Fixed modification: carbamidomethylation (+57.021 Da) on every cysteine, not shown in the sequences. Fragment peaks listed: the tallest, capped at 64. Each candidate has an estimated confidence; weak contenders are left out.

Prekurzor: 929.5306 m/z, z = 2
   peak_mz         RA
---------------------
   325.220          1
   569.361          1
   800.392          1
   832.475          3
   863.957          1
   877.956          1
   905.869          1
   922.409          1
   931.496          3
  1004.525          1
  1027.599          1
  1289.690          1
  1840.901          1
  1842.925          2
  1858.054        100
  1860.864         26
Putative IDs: {"KIEVVK[hydroxyisobutyryl]AGDLGVDLTSK": "very low"}
Neutral mass: 1857.047 Da
Annotation: b5 = 569.361, y8 = 832.475, y10 = 1004.525, y12 = 1289.690, precursor = 1858.054

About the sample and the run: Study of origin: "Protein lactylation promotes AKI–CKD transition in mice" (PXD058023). Species of origin: Mus musculus. Experimental condition: material: kidney. Digestion protease: trypsin. What were the spectra measured on? timsTOF Pro. Multiply charged fragments may be listed at their singly charged m/z, since the data were charge-deconvoluted.